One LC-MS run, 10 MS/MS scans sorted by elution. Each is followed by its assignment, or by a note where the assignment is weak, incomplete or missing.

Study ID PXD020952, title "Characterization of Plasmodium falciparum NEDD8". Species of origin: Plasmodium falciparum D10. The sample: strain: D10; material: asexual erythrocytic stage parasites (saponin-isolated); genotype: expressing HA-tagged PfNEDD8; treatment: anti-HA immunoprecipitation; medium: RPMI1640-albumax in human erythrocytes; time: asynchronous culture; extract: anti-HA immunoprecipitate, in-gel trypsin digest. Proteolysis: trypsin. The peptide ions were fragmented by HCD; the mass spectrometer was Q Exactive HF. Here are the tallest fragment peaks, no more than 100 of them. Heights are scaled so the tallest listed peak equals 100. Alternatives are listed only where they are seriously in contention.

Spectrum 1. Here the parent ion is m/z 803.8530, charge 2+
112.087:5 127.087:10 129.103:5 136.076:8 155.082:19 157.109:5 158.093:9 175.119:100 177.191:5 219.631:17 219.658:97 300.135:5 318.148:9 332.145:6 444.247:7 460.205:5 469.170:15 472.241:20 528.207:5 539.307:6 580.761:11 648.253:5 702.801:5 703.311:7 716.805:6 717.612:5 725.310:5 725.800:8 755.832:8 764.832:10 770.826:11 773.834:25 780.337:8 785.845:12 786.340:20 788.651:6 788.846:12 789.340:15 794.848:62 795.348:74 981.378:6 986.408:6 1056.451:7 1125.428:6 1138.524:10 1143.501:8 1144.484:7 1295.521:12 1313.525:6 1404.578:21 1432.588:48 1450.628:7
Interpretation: GPYESGSGHSSGLGHR, carrying a sodium ion in place of a proton (+21.982 Da) at an undetermined site (90%)
Neutral mass: 1605.691 Da
Marked peaks:
ion	m/z
y1+	175.119
y5+	539.307
y12+	1138.524
b2+	155.082
b3+	318.148
b4+	469.170
b10+	981.378
b12+	1125.428
b14+	1295.521
b15+	1432.588
b15++	716.805
y1-H2O+	157.109
y1-NH3+	158.093
b3-H2O+	300.135
a2+	127.087
precursor-H2O++	794.848
precursor-NH3++	795.348
imm R-NH3	112.087
imm Y	136.076

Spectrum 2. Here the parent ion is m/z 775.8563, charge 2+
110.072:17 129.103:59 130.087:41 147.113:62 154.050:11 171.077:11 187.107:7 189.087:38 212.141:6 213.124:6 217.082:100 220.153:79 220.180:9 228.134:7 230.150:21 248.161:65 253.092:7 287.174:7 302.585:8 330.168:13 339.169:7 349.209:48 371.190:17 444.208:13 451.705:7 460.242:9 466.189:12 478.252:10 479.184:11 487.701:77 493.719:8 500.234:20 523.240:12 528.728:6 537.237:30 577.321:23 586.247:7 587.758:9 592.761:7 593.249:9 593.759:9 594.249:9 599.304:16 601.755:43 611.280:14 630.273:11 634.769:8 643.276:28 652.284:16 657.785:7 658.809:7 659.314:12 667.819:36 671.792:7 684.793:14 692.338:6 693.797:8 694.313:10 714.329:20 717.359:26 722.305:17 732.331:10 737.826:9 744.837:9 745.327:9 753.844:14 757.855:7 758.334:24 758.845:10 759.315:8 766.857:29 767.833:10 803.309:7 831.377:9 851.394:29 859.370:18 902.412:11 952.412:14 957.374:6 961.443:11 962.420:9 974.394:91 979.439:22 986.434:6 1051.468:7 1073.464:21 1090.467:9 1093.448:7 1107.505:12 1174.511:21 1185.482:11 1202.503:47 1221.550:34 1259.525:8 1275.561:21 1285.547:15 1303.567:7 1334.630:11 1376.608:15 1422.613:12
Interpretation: SELNQQHDVETTK plus a sodium ion in place of a proton (+21.982 Da), site not determined (90%)
Neutral mass: 1549.698 Da
Marked peaks:
ion	m/z
y1+	147.113
y2+	248.161
y3+	349.209
y4+	478.252
y5+	577.321
y6+	714.329
y7+	851.394
y8+	979.439
y9+	1107.505
y10+	1221.550
y10++	611.280
y11+	1334.630
y11++	667.819
b2+	217.082
b3+	330.168
b4+	444.208
b8+	974.394
b8++	487.701
b9+	1073.464
b9++	537.237
b10+	1202.503
b10++	601.755
b11+	1303.567
b11++	652.284
y1-H2O+	129.103
y1-NH3+	130.087
y2-H2O+	230.150
y4-H2O+	460.242
y8-H2O+	961.443
y8-NH3+	962.420
y11-H2O++	658.809
b8-NH3+	957.374
b8-NH3++	479.184
b9-NH3++	528.728
b10-NH3+	1185.482
b10-NH3++	593.249
b11-H2O+	1285.547
b11-H2O++	643.276
b12-H2O++	693.797
a2+	189.087
a10+	1174.511
a11+	1275.561
precursor-H2O++	766.857
internal LN	228.134
imm H	110.072

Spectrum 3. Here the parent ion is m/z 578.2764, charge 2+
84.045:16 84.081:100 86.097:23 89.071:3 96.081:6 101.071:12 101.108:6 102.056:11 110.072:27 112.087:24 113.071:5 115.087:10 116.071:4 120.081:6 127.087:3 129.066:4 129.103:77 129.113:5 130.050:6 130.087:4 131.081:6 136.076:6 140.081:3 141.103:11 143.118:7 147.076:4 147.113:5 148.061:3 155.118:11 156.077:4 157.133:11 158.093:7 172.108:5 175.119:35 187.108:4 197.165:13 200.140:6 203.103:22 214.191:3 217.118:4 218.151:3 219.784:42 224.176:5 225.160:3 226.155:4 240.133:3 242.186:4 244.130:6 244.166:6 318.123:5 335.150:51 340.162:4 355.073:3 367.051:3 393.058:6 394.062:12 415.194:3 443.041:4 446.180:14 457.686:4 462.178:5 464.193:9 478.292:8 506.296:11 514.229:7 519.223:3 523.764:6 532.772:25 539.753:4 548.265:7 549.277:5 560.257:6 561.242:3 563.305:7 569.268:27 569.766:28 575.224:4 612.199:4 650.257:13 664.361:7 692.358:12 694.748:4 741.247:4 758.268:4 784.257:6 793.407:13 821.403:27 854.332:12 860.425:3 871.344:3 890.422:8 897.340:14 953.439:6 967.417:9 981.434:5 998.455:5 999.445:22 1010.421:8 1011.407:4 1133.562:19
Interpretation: KLLEGEEC[Carbamidomethyl]R with a sodium ion in place of a proton (+21.982 Da) (unlocalised) (90%)
Neutral mass: 1154.538 Da
Marked peaks:
ion	m/z
y1+	175.119
y2+	335.150
y3+	464.193
y5+	650.257
y7++	457.686
y8++	514.229
b2+	242.186
b4+	506.296
b6+	692.358
b7+	821.403
b8+	981.434
y1-NH3+	158.093
y2-NH3+	318.123
y3-H2O+	446.180
y4-H2O+	575.224
y6-NH3+	784.257
y7-NH3+	897.340
y8-NH3+	1010.421
b2-H2O+	224.176
b2-NH3+	225.160
a1+	101.108
a2+	214.191
a6+	664.361
a7+	793.407
a8+	953.439
precursor-H2O++	569.268
precursor-NH3++	569.766
imm E-H2O	84.045
imm K-NH3	84.081
imm L/I	86.097
imm E	102.056
imm R-NH3	112.087
imm R	129.113

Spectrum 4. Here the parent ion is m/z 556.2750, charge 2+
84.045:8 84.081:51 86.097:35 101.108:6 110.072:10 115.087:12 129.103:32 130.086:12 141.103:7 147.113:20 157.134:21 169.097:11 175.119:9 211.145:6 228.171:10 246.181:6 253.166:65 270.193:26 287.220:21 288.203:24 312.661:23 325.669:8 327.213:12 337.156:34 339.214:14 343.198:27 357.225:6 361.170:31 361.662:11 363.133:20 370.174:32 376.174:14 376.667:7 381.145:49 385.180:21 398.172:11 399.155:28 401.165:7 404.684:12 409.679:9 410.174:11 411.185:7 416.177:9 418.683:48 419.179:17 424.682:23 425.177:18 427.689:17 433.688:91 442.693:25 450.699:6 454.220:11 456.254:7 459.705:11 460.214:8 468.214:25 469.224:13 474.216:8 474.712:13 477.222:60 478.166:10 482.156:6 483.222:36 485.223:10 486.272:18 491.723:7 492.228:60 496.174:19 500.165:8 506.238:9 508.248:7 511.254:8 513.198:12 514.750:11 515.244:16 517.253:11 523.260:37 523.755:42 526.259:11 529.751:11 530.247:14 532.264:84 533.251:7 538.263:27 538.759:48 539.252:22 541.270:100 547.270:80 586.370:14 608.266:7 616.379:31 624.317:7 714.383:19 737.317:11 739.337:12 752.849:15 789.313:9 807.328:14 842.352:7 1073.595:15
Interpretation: LRSEIDNVK plus a calcium ion in place of two protons (+37.947 Da), site not determined (90%)
Neutral mass: 1110.535 Da
Marked peaks:
ion	m/z
y1+	147.113
y2+	246.181
y4+	513.198
y7+	842.352
b2+	270.193
b3+	357.225
b4+	486.272
b6++	376.667
b7++	433.688
b8++	483.222
y1-H2O+	129.103
y1-NH3+	130.086
y2-H2O+	228.171
y3-NH3+	343.198
y4-NH3+	496.174
y6-H2O+	737.317
b2-NH3+	253.166
b3-H2O+	339.214
b7-H2O++	424.682
b7-NH3++	425.177
b8-H2O++	474.216
b8-NH3++	474.712
precursor-H2O++	547.270
imm E-H2O	84.045
imm K-NH3	84.081
imm L/I	86.097
imm K	101.108

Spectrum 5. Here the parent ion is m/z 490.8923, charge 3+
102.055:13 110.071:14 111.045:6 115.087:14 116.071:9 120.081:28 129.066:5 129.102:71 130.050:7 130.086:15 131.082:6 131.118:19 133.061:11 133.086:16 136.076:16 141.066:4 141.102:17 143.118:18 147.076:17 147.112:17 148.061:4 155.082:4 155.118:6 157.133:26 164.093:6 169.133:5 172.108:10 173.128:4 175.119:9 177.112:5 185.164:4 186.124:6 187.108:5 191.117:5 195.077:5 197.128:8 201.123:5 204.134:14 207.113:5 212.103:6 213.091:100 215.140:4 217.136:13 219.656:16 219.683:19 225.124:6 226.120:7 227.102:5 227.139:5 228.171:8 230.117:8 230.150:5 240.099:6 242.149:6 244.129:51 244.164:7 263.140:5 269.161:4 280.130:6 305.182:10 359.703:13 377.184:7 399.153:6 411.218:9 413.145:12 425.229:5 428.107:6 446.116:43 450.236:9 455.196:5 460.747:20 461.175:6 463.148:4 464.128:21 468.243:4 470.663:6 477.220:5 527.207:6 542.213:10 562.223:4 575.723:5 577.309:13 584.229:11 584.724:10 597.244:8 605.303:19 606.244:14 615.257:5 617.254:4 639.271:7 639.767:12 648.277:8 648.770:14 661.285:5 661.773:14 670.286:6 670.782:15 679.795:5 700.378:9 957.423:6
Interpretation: IQEEGTEVELTGK with a calcium ion in place of two protons (+37.947 Da); the site is not settled (40%)
Neutral mass: 1469.655 Da
Marked peaks:
ion	m/z
y1+	147.112
y2+	204.134
y3+	305.182
y11++	615.257
b2+	242.149
y1-H2O+	129.102
y1-NH3+	130.086
y2-H2O+	186.124
y2-NH3+	187.108
y4-NH3++	201.123
y9-H2O++	477.220
y12-H2O++	670.286
y12-NH3++	670.782
b2-NH3+	225.124
imm E	102.055

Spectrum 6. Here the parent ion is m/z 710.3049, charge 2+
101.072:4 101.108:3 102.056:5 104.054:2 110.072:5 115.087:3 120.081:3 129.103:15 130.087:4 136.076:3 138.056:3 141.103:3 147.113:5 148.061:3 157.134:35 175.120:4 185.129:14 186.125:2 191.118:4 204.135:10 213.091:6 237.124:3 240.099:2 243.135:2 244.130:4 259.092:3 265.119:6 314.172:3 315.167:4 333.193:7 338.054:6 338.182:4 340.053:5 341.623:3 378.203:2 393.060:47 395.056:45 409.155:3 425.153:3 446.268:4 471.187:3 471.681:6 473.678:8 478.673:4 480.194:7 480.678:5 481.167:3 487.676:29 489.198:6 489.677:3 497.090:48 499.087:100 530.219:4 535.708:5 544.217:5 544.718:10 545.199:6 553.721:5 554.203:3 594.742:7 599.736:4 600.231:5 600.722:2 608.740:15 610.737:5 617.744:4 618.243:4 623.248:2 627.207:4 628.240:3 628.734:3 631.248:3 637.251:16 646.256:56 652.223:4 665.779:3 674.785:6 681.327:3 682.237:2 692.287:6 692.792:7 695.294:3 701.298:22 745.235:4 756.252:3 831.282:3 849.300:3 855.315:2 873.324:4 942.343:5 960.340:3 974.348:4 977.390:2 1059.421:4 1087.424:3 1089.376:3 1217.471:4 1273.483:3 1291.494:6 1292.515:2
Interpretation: ALEESNYELEGK and a potassium ion in place of a proton (+37.956 Da), position not fixed by the fragments (75%)
Neutral mass: 1418.595 Da
Marked peaks:
ion	m/z
y1+	147.113
y2+	204.135
y4+	446.268
y9++	553.721
y10++	618.243
y11++	674.785
b2+	185.129
b3+	314.172
b4+	481.167
b6+	682.237
b8+	974.348
b9+	1087.424
b11+	1273.483
y1-H2O+	129.103
y1-NH3+	130.087
y2-H2O+	186.125
y3-H2O+	315.167
y9-H2O++	544.718
y10-H2O+	1217.471
y11-H2O++	665.779
a2+	157.134
precursor-H2O++	701.298
imm K	101.108
imm E	102.056
imm Y	136.076

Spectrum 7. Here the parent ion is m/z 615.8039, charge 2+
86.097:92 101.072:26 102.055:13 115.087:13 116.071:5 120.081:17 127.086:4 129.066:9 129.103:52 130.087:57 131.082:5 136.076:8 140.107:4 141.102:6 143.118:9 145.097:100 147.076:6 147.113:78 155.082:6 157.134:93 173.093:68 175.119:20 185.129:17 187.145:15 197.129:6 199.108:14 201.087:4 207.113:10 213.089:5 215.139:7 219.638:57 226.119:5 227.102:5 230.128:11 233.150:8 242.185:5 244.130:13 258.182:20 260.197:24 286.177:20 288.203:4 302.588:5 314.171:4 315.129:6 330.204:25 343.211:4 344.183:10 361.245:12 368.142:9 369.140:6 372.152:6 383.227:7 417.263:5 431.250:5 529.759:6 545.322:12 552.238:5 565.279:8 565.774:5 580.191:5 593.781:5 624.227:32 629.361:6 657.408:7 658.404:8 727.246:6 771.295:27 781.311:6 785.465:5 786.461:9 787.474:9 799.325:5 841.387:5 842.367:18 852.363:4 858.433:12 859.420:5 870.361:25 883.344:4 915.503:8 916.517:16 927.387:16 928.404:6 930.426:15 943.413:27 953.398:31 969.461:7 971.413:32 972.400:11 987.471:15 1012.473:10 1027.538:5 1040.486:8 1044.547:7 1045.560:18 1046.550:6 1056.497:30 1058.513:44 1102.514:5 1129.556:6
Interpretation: TAAENDFVTLK with a sodium ion in place of a proton (+21.982 Da); the site is not settled (90%)
Neutral mass: 1229.593 Da
Marked peaks:
ion	m/z
y1+	147.113
y2+	260.197
y3+	361.245
y8+	987.471
y9+	1058.513
y9++	529.759
y10+	1129.556
y10++	565.279
b2+	173.093
b3+	244.130
b6+	624.227
b7+	771.295
b8+	870.361
b9+	971.413
y1-H2O+	129.103
y1-NH3+	130.087
y2-H2O+	242.185
y8-H2O+	969.461
b2-H2O+	155.082
b3-H2O+	226.119
b9-H2O+	953.398
a2+	145.097
a8+	842.367
a9+	943.413
internal TL-CO	187.145
internal TL-H2O	197.129
internal TL	215.139
imm L/I	86.097
imm F	120.081

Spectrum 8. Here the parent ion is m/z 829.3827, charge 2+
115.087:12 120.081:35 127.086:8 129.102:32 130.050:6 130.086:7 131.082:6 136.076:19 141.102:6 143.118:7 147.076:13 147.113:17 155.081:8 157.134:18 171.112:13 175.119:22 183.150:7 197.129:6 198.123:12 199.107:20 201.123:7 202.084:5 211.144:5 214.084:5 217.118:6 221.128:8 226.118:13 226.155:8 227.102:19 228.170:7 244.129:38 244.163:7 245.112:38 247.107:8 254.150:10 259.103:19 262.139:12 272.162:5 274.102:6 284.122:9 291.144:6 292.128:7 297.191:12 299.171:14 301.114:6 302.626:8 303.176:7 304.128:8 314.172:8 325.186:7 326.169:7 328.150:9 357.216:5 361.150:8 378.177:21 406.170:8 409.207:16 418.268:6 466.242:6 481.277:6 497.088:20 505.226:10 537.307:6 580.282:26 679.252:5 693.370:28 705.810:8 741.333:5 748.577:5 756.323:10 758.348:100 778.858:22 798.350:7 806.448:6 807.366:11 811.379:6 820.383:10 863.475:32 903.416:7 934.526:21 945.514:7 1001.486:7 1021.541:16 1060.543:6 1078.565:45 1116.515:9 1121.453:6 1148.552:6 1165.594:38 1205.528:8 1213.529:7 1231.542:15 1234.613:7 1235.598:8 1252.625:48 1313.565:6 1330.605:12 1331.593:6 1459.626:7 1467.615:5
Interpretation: TPEVDDEALEKFDK plus a sodium ion in place of a proton (+21.982 Da), site not determined (90%)
Neutral mass: 1656.751 Da
Marked peaks:
ion	m/z
y1+	147.113
y2+	262.139
y3+	409.207
y4+	537.307
y8+	1001.486
y9+	1116.515
y10+	1231.542
y11+	1330.605
y13++	778.858
b2+	199.107
b3+	328.150
b10+	1121.453
b13++	756.323
y1-H2O+	129.102
y1-NH3+	130.086
y2-H2O+	244.129
y2-NH3+	245.112
y10-H2O+	1213.529
y11-NH3+	1313.565
a2+	171.112
precursor-H2O++	820.383
internal ALE	314.172
internal PEV	326.169
imm F	120.081

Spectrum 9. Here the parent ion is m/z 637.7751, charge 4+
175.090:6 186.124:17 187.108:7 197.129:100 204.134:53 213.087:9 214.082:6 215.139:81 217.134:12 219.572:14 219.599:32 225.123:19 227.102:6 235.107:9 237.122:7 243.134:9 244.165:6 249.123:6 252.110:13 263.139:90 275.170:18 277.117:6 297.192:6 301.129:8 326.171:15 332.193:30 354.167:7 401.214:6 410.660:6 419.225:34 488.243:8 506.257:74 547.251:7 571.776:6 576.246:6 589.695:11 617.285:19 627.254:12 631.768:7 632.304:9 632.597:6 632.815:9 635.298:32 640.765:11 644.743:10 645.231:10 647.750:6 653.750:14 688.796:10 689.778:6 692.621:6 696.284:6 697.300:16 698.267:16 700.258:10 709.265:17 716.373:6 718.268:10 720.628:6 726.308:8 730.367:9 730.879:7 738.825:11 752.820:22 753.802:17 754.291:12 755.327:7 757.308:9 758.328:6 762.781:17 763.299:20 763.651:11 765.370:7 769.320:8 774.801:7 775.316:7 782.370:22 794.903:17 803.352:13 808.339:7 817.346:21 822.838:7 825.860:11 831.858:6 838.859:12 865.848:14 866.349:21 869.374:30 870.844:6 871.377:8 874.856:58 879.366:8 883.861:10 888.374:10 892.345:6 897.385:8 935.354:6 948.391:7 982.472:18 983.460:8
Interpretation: EIETYHNLLEGGQEDFESSGAGK with a calcium ion in place of two protons (+37.947 Da) (unlocalised) (90%)
Neutral mass: 2547.071 Da
Marked peaks:
ion	m/z
y2+	204.134
y3+	275.170
y4+	332.193
y5+	419.225
y6+	506.257
y7+	635.298
y8+	782.370
y9+	897.385
y14++	718.268
y15++	774.801
y17++	888.374
y19+++	692.621
y20+++	726.308
y21+++	769.320
b2+	243.134
b15++	883.861
y2-H2O+	186.124
y2-NH3+	187.108
y5-H2O+	401.214
y6-H2O+	488.243
y7-H2O+	617.285
y14-H2O++	709.265
y16-NH3++	822.838
y17-H2O++	879.366
b2-H2O+	225.123
b3-H2O+	354.167
b6-H2O+	755.327
b7-H2O+	869.374
b8-H2O+	982.472
b10-H2O++	631.768
b12-H2O++	688.796
b13-H2O++	752.820
b14-H2O++	817.346
b15-H2O++	874.856
b16-H2O++	948.391
a2+	215.139
internal FE-CO	249.123
internal HN	252.110
internal FE	277.117
internal YH	301.129

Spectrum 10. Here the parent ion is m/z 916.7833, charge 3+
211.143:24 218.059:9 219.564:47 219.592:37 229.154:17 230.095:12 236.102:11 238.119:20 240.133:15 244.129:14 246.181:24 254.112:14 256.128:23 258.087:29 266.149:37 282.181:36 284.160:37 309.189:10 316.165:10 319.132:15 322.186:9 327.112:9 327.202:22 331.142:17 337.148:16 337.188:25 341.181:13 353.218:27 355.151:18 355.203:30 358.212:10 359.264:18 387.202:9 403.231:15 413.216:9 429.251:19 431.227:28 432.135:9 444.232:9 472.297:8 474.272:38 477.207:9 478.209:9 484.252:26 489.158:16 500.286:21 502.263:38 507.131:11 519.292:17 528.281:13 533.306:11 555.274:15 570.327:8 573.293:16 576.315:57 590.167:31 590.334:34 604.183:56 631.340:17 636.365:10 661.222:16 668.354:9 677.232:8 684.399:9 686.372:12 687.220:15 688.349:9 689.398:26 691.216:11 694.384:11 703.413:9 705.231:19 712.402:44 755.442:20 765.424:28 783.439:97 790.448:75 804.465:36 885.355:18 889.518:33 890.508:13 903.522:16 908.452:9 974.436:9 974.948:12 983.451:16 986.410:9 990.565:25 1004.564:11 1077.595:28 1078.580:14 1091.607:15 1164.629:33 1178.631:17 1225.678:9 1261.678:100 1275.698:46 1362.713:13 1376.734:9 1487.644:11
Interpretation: APSVFPLAPC[Carbamidomethyl]C[Carbamidomethyl]GDTPSSTVTLGC[Propionamide]LVK (90%)
PTMs: carbamidomethylation on C10, carbamidomethylation on C11 and propionamide on C23
Theoretical neutral mass: 2747.3332 Da
Matched intensity: 45%
Bonds covered: 17 of 25
Neutral mass: 2747.328 Da
Marked peaks:
ion	m/z
y2+	246.181
y3+	359.264
y4+	533.306
y5+	590.334
y6+	703.413
y7+	804.465
y8+	903.522
y9+	1004.564
y10+	1091.607
y11+	1178.631
y12+	1275.698
y13+	1376.734
y18++	983.451
b3+	256.128
b4+	355.203
b5+	502.263
b7+	712.402
b8+	783.439
y2-NH3+	229.154
y18-H2O++	974.436
y18-NH3++	974.948
b3-H2O+	238.119
b4-H2O+	337.188
b5-H2O+	484.252
b7-H2O+	694.384
b8-H2O+	765.424
a4+	327.202
a5+	474.272
a8+	755.442
internal PSV-H2O	266.149
internal PLA	282.181
internal PSV	284.160
internal FPL	358.212
internal C[Propionamide]LV	387.202
internal FPLA	429.251
internal PSVF	431.227
internal APC[Carbamidomethyl]C[Carbamidomethyl]	489.158
internal PSVFP	528.281
internal PC[Carbamidomethyl]C[Carbamidomethyl]GD	590.167
internal PC[Carbamidomethyl]C[Carbamidomethyl]GDT	691.216